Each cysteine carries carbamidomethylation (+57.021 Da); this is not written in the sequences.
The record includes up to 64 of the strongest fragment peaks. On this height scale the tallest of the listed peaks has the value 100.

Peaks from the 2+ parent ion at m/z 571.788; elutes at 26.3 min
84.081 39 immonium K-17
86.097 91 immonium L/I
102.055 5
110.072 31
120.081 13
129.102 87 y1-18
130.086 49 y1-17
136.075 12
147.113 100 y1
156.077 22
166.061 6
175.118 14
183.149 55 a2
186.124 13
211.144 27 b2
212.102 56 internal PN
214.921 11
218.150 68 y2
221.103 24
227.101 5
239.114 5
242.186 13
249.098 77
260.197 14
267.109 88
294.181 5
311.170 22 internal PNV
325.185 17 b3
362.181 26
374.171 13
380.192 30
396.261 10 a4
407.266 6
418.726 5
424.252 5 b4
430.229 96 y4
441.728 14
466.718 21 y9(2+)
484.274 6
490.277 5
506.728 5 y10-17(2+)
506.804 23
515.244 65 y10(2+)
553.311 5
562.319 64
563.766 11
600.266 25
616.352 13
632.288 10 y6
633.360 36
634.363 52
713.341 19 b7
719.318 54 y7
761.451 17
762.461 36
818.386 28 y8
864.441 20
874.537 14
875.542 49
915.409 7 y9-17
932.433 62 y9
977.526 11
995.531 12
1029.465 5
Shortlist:
1. IPNVSSDPDAK	99%
Modifications: none | Calculated mass: 1141.5615 Da | Cleavages seen: 8 of 10 | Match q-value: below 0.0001 | Protein: Uncharacterized protein (100120037, A0A7M7G8K7) | Protein positions: 31-41 | Measured neutral mass: 1141.561 Da | Residues whose order the peaks leave open: S6-D7, P8-D9
Likely interfering peptide: EHLKPEFIK/2 at m/z 570.82, with y2 (260.197); b2 (267.109); b3 (380.192); y3 (407.266); y5 (633.360); y6 (761.451); y7 (874.537)

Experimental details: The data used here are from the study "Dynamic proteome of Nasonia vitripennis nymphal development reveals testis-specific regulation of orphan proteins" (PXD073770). Biological source: Nasonia vitripennis. The protein sample was treated with trypsin for digestion. The peptides were measured on Q Exactive HF.